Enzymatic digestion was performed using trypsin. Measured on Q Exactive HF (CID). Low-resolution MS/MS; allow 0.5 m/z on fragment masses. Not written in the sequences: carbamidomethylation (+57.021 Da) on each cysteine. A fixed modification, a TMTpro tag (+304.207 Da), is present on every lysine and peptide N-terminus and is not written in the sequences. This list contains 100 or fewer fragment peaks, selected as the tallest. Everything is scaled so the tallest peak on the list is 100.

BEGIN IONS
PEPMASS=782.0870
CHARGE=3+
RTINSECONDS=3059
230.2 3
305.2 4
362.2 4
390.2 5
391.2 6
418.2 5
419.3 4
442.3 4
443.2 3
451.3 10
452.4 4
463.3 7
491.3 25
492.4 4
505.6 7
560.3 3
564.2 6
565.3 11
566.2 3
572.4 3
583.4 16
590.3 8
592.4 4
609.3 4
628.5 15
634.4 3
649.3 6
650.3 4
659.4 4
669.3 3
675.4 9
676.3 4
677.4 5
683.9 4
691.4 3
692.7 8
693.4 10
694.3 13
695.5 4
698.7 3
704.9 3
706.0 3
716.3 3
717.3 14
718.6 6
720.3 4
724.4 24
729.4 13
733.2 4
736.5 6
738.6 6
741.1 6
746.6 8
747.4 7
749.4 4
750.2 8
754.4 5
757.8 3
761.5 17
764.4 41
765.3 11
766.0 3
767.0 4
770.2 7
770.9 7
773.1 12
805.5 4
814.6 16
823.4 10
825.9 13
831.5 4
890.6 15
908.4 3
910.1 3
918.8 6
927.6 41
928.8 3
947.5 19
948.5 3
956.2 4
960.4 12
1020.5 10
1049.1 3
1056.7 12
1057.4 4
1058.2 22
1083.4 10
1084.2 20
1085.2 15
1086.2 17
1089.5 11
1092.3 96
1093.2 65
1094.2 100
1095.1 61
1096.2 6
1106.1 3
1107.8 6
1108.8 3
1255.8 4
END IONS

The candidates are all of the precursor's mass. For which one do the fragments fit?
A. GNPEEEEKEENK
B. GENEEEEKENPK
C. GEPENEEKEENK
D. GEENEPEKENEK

Final answer: C, GEPENEEKEENK.

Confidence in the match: secure
Fragment annotation: [(451.3, "y1"), (565.3, "y2"), (694.3, "y3"), (823.4, "y4"), (1255.8, "y5"), (628.5, "y5^2"), (692.7, "y6^2"), (814.6, "y8^2"), (927.6, "y10^2"), (362.2, "b1"), (491.3, "b2"), (717.3, "b4"), (831.5, "b5"), (960.4, "b6"), (1089.5, "b7"), (761.5, "b8^2"), (825.9, "b9^2"), (890.6, "b10^2"), (947.5, "b11^2"), (463.3, "a2"), (560.3, "a3"), (492.4, "b2 13C"), (566.2, "y2 13C"), (695.5, "y3 13C")]